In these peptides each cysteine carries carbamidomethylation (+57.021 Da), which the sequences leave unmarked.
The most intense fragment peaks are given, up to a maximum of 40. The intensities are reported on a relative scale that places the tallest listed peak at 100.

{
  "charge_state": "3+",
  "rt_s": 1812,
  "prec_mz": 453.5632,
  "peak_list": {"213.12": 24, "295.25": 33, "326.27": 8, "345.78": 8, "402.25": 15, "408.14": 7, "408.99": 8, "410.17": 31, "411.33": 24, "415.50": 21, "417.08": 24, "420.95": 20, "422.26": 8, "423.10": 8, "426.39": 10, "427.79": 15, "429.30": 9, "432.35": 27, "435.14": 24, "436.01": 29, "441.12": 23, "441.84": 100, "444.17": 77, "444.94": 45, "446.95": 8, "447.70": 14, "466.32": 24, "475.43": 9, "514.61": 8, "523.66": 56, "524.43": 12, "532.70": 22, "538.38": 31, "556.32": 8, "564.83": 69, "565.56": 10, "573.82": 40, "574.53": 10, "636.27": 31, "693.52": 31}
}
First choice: DPTGHLSLQDNR(+6) 0.99
Modifications: a heavy SILAC label on R12
Formula: C49[13C]6H89N19O21
Monoisotopic mass: 1357.6682 Da
Error: -0.3 ppm
Bond coverage: 8 of 11
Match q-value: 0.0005
Fragment ions: 295.25: y2 | 410.17: y3 | 538.38: y4 | 326.27: y5(2+) | 426.39: y7(2+) | 523.66: y9(2+) | 573.82: y10(2+) | 415.50: y11(3+) | 213.12: b2 | 475.43: b9(2+) | 532.70: b10(2+) | 345.78: b7-H2O(2+) | 402.25: b8-H2O(2+) | 466.32: b9-H2O(2+) | 447.70: prec-H2O(3+)

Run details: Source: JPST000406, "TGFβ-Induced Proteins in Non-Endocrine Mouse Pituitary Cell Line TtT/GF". The sample was obtained from Mus musculus. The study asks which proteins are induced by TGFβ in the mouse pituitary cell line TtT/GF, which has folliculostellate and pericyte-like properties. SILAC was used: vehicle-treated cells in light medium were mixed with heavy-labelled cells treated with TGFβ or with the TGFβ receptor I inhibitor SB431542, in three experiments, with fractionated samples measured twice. Sample details: strain: TtT/GF; material: cultured cells; silac mix: vehicle (light) and TGFβ (heavy); fraction: fraction 7. The proteins underwent trypsin digestion. The data come from LTQ Orbitrap. MS2 resolution: low (0.5 m/z tolerance).